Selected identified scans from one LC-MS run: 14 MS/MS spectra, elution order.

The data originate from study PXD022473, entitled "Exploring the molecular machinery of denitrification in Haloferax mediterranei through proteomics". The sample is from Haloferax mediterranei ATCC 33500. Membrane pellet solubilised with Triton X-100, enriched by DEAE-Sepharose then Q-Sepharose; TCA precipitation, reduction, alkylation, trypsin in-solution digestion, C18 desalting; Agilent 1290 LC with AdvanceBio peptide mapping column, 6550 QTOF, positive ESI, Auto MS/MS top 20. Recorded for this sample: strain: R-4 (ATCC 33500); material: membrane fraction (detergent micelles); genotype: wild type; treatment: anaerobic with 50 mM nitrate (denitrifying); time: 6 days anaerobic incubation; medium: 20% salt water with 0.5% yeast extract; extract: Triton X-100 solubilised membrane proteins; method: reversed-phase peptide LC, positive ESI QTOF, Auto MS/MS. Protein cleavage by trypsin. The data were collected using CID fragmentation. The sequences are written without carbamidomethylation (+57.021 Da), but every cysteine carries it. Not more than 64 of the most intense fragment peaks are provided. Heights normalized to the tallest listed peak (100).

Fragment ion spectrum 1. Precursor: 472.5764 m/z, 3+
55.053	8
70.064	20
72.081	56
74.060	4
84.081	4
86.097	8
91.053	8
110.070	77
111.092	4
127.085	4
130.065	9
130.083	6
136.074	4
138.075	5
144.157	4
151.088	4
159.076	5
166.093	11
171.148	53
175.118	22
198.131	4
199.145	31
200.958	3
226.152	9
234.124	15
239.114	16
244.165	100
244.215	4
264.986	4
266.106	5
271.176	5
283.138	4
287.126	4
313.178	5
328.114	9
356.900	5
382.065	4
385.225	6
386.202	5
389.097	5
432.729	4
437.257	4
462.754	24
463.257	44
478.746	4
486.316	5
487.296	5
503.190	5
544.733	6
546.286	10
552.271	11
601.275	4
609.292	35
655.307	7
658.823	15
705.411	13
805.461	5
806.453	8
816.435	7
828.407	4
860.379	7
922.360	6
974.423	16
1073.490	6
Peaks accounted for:
ion	m/z
P immonium	70.064
V immonium	72.081
y1++	74.060
K-NH3 immonium	84.081
a2	171.148
b2	199.145
y2	244.165
internal-PDD	328.114
internal-QEK	386.202
b8-H2O++	462.754
y9++	552.271
y10++	609.292
y11++	658.823
y7	828.407
ID: VVNFQEKPDDPK (0.99)
Formula: C63H98N16O21 | Cleavages seen: 6 of 11

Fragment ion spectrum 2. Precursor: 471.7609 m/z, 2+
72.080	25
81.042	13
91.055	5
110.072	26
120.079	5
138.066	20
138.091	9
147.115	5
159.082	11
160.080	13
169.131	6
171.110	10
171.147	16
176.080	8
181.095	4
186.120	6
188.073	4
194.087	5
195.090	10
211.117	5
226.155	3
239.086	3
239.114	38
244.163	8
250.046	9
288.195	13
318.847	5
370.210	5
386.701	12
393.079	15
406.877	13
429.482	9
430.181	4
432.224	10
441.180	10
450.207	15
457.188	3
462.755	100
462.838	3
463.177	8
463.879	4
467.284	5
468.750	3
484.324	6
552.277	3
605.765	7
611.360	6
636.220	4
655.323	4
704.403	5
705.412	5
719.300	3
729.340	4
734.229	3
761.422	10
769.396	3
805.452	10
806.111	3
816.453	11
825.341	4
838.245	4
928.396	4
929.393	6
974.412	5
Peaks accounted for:
ion	m/z
V immonium	72.080
H immonium	110.072
a2	211.117
b2	239.114
b4-H2O	441.180
precursor-H2O++	462.755
y4	484.324
b6	655.323
y6	704.403
y7	805.452
ID: HTGYPVLR (0.95)
Formula: C43H67N13O11 | Cleavages seen: 4 of 7

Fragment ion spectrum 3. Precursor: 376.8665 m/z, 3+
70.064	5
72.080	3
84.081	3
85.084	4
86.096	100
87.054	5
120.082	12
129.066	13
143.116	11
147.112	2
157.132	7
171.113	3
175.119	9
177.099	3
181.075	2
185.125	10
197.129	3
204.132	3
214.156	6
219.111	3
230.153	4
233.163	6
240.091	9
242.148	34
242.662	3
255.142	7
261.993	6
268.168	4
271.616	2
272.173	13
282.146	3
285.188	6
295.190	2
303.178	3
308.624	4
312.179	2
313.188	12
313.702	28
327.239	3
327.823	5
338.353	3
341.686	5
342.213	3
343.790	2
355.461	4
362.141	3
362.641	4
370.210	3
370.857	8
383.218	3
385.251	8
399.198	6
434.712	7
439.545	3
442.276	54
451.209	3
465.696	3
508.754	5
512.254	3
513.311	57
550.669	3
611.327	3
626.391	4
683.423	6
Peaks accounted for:
ion	m/z
V immonium	72.080
L/I immonium	86.096
F immonium	120.082
y1	175.119
a2	233.163
y2	312.179
y6++	341.686
precursor-H2O+++	370.857
y3	383.218
y7++	399.198
y8++	434.712
y4	512.254
y5	611.327
ID: LFADAVEAHR (0.99)
Formula: C50H77N15O15 | Cleavages seen: 8 of 9
Further peaks fit a co-eluting peptide: AGLAGIPR, 2+, precursor 377.73. Ions: b2 129.066, b3 242.148, y2 272.173, b4 313.188, b5 370.210, y4 442.276, y5 513.311, y7 683.423

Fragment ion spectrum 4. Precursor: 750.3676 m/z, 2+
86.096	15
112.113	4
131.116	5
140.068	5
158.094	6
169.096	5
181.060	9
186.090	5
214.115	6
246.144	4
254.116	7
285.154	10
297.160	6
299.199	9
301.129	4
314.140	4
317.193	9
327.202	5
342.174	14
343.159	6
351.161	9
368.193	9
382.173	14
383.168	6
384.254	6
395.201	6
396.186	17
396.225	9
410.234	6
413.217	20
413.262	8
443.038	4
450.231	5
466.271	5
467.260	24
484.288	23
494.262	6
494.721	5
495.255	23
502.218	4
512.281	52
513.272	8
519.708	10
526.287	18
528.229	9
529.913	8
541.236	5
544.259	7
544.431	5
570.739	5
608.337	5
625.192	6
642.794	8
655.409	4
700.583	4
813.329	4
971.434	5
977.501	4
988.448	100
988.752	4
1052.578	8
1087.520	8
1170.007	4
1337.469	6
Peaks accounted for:
ion	m/z
L/I immonium	86.096
y1-NH3	158.094
internal-GIN	285.154
y3	317.193
b4	342.174
b5-H2O	395.201
b5-NH3	396.186
b5	413.217
a6	484.288
y9++	494.721
b6-NH3	495.255
b6	512.281
y10++	544.259
y9-NH3	971.434
y9	988.448
y10	1087.520
ID: GGINAVPEGQMEAAR (0.90)
Formula: C61H102N20O22S | Cleavages seen: 4 of 14

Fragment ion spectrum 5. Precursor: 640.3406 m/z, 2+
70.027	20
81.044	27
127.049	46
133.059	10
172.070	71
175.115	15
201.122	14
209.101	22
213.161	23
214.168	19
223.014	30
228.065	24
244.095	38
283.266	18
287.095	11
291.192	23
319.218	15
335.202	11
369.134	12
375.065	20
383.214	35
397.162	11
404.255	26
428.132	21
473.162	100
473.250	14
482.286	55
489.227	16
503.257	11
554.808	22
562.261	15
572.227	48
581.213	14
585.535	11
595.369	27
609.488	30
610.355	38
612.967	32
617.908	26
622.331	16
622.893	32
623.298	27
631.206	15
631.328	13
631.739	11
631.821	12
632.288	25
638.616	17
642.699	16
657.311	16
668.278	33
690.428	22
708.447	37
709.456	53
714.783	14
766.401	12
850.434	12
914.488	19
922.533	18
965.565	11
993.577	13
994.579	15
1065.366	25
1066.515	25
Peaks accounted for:
ion	m/z
b2	172.070
y1	175.115
b3	287.095
y3	383.214
y7++	404.255
b5	473.162
y4	482.286
y10++	554.808
b6	572.227
y5	595.369
precursor-H2O++	631.328
precursor-NH3++	631.821
b7-NH3	668.278
y6	708.447
y8	922.533
y9	993.577
y9 iso1	994.579
ID: NGDADVILVHAR (0.99)
Formula: C54H90N18O18 | Cleavages seen: 9 of 11

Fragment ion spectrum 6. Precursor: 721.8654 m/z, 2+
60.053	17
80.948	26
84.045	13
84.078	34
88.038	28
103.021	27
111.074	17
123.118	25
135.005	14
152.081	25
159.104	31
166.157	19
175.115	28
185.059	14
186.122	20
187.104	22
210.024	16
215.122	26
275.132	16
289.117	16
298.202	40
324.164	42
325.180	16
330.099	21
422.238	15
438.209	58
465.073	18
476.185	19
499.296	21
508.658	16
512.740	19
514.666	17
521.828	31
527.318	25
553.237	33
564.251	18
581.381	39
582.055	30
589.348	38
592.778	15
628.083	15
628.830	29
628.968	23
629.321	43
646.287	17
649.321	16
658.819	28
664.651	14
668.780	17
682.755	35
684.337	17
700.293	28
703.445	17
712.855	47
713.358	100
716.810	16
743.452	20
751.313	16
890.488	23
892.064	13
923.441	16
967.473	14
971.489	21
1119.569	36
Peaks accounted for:
ion	m/z
Q-NH3 immonium	84.045
D immonium	88.038
b2	187.104
b3	324.164
b4	438.209
y5-NH3	527.318
b5	553.237
y11++	628.830
b6	700.293
precursor-H2O++	712.855
precursor-NH3++	713.358
y7	743.452
y8	890.488
y10	1119.569
ID: SVHNDFAQQVGLK (0.90)
Formula: C63H99N19O20 | Cleavages seen: 5 of 12

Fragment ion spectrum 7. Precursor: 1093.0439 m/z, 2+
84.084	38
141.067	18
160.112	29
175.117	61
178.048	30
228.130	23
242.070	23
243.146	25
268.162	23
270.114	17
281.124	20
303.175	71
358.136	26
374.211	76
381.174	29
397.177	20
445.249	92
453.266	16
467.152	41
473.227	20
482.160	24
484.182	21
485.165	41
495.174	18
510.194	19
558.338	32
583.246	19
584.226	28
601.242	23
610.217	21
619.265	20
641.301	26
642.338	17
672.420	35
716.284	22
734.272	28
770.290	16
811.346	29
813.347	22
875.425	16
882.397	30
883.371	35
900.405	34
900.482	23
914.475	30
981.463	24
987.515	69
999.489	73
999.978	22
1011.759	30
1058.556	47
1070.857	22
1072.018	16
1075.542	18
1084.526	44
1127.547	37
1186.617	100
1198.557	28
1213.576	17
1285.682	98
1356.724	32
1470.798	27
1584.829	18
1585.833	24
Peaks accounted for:
ion	m/z
y1	175.117
y2	303.175
b4	358.136
y3	374.211
y4	445.249
b6-H2O	484.182
b6-NH3	485.165
y5	558.338
b7-H2O	583.246
b7-NH3	584.226
b8	716.284
b9-H2O	811.346
b10-H2O	882.397
b10-NH3	883.371
b10	900.405
y8	900.482
y18++	914.475
b11-H2O	981.463
y9	987.515
b11	999.489
y10	1058.556
precursor-NH3++	1084.526
b12	1127.547
y11	1186.617
b13	1198.557
y12	1285.682
y13	1356.724
y15	1584.829
y15 iso1	1585.833
ID: GNADSGVDLAVQASDNLLAAQR (0.99)
Formula: C89H149N29O35 | Cleavages seen: 14 of 21

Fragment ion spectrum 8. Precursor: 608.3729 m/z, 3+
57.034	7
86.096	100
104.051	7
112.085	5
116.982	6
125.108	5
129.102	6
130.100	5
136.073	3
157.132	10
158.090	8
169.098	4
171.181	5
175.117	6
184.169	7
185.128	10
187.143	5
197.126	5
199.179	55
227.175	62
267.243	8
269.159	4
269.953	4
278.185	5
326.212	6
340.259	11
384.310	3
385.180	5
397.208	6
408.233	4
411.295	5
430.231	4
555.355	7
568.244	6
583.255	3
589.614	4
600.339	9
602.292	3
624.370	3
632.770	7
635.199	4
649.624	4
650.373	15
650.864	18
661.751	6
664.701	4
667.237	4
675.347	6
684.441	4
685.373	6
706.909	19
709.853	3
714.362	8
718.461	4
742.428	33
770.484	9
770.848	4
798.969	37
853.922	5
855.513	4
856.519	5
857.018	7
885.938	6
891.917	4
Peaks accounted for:
ion	m/z
L/I immonium	86.096
R-NH3 immonium	112.085
internal-LA-CO	157.132
y1-NH3	158.090
internal-PA	169.098
y1	175.117
internal-LA	185.128
a2	199.179
b2	227.175
y5++	278.185
b3	340.259
b4	411.295
y5	555.355
y12++	650.373
y13++	706.909
y14++	742.428
y7	770.484
y15++	798.969
y16++	855.513
ID: LLLALTEADLSKPAVLR (0.99)
Formula: C83H147N21O24 | Cleavages seen: 8 of 16

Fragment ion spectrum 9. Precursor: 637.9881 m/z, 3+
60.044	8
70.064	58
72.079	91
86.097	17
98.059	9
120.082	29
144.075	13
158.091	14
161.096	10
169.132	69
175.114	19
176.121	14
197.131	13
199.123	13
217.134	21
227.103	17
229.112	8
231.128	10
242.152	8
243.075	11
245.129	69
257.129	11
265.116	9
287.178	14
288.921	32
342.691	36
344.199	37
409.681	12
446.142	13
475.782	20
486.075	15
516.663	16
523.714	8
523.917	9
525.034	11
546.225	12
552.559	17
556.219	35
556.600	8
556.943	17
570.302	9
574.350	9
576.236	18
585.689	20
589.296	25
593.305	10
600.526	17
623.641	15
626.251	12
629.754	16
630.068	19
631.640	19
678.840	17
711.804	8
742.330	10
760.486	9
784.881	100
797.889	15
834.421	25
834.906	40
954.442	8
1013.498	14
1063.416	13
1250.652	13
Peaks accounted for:
ion	m/z
P immonium	70.064
V immonium	72.079
L/I immonium	86.097
F immonium	120.082
y1-NH3	158.091
a2	217.134
b2	245.129
y4++	287.178
b3	344.199
y11++	678.840
y13++	784.881
y14++	834.421
ID: FPVPDLDDLPDDLRER (0.90)
Formula: C84H130N22O29 | Cleavages seen: 4 of 15

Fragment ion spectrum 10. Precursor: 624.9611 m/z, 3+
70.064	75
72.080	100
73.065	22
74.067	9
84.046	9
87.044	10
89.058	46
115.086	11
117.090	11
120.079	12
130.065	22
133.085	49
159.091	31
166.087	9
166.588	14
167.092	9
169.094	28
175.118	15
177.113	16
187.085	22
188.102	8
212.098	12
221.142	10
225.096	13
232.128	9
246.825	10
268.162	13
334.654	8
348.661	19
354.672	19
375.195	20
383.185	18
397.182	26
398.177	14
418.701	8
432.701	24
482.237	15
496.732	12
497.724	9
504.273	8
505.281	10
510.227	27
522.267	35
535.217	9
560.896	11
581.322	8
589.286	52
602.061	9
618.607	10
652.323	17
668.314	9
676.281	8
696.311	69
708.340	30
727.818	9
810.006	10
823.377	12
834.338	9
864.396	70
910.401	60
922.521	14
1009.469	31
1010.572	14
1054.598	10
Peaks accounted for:
ion	m/z
P immonium	70.064
V immonium	72.080
F immonium	120.079
W immonium	159.091
y1	175.118
y3++	188.102
b2	225.096
internal-PAV	268.162
b6++	348.661
y5++	354.672
y3	375.195
b7++	397.182
b8++	432.701
b9++	482.237
y8-NH3++	496.732
b5	510.227
y4	522.267
y10++	589.286
a6	668.314
b6	696.311
y5	708.340
y6	823.377
b8	864.396
y7	910.401
y8	1009.469
ID: SHGDLWPAVSDWFAER (0.99)
Formula: C86H117N23O25 | Cleavages seen: 11 of 15

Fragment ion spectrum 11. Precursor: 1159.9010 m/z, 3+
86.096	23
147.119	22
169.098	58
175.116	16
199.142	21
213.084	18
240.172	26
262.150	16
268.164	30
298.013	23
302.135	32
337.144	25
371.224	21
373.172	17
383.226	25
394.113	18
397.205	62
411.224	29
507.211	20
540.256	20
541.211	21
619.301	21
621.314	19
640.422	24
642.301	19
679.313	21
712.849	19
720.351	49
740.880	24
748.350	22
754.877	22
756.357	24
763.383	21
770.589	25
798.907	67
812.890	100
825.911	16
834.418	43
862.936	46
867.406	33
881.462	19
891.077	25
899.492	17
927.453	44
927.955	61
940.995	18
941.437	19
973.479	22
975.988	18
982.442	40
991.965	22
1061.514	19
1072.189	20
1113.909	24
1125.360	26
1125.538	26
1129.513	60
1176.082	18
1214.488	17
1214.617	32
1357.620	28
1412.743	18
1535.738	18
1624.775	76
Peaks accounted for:
ion	m/z
L/I immonium	86.096
y1	175.116
internal-VV	199.142
y2	262.150
internal-PAV	268.164
internal-ATE	302.135
b4	371.224
internal-ATEA	373.172
internal-EPAV	397.205
y5	619.301
b6	640.422
y11++	679.313
y6	720.351
b14-NH3++	754.877
b14++	763.383
b15++	798.907
y14++	812.890
b16-NH3++	825.911
b16++	834.418
b17++	862.936
y7	867.406
b18++	927.453
b18++ iso1	927.955
y17++	941.437
b19++	975.988
y8	982.442
b22++	1125.538
y9	1129.513
y11	1357.620
b29-NH3++	1535.738
y14	1624.775
ID: AVVTIRPGEWDATEAAGEPAVEVFDFTLDESR (0.99)
Formula: C154H233N39O53 | Cleavages seen: 17 of 31

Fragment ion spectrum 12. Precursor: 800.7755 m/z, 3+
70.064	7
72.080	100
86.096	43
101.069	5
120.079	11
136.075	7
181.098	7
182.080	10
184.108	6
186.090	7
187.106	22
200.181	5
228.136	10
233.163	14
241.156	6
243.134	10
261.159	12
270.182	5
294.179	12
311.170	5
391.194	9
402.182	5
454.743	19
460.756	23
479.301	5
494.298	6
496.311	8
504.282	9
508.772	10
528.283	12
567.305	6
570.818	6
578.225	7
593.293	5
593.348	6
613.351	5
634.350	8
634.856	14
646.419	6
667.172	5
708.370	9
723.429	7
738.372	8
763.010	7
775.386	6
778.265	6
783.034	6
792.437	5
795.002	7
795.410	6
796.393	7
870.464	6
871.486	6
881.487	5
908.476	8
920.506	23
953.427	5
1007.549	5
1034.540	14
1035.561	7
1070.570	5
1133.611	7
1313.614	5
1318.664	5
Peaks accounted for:
ion	m/z
P immonium	70.064
V immonium	72.080
L/I immonium	86.096
Q immonium	101.069
F immonium	120.079
internal-VS	187.106
a2	233.163
b2	261.159
internal-GIV	270.182
y2	294.179
internal-VNP	311.170
y8++	460.756
y4	494.298
y9-H2O++	508.772
y10++	567.305
y15-H2O++	792.437
b8	870.464
y8	920.506
y9	1034.540
y20++	1070.570
y10	1133.611
ID: LFPQLAEAQGIVVNPTEVSIFK (0.90)
Formula: C112H178N26O32 | Cleavages seen: 7 of 21

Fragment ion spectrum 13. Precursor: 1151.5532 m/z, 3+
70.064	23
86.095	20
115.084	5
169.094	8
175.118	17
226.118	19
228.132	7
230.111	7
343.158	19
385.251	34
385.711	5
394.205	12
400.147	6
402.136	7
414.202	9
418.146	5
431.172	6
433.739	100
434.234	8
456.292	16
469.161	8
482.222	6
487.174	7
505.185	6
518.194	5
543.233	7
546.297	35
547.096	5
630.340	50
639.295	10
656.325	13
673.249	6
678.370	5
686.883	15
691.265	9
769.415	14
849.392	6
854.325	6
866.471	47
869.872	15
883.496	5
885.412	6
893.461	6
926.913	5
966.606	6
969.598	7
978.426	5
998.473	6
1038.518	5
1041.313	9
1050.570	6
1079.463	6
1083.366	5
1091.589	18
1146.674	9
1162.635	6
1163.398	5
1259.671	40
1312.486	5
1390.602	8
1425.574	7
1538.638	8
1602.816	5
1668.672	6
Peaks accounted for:
ion	m/z
P immonium	70.064
L/I immonium	86.095
y1	175.118
internal-PQ	226.118
internal-LN	228.132
internal-LND	343.158
y3	385.251
internal-PAPQ	394.205
b4-H2O	400.147
y8++	433.739
y4	456.292
internal-PPTDA	482.222
b5-H2O	487.174
b5	505.185
y10++	546.297
y12++	630.340
b6-H2O	673.249
y13-NH3++	678.370
y13++	686.883
b6	691.265
y7	769.415
b7	854.325
y8	866.471
y17++	893.461
y10	1091.589
y11	1162.635
y12	1259.671
b11	1312.486
b12	1425.574
b13	1538.638
ID: SDNTSWYDDDILLEALNDLPAPQPPTDAPLR (0.99)
Formula: C152H230N38O54 | Cleavages seen: 16 of 30

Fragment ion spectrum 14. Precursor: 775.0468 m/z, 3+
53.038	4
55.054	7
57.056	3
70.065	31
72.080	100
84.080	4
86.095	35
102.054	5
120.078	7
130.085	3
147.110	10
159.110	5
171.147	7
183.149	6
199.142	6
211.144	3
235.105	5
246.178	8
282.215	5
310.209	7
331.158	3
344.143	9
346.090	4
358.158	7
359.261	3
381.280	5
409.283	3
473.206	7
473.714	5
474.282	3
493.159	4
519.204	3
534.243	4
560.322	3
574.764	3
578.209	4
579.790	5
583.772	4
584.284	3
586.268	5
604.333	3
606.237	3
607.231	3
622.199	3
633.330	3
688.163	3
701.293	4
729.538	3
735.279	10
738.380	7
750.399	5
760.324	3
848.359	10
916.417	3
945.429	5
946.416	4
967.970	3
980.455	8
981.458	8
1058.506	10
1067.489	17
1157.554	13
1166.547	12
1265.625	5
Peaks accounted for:
ion	m/z
P immonium	70.065
V immonium	72.080
K-NH3 immonium	84.080
L/I immonium	86.095
E immonium	102.054
F immonium	120.078
y1-NH3	130.085
y1	147.110
internal-VV-CO	171.147
internal-LP-CO	183.149
internal-VV	199.142
internal-LP	211.144
a2	235.105
y2	246.178
internal-PLV	310.209
internal-DDL	344.143
internal-DLE	358.158
y3	359.261
y4	474.282
b4	493.159
y9++	534.243
y10-H2O++	574.764
y10++	583.772
b5	606.237
b6	735.279
y13++	738.380
y6	750.399
b7	848.359
b8	945.429
y8	980.455
y8 iso1	981.458
b9	1058.506
y9	1067.489
b10	1157.554
y10	1166.547
y11	1265.625
ID: FDDDLELPLVVSDDFEDLVK (0.99)
Formula: C105H159N21O38 | Cleavages seen: 14 of 19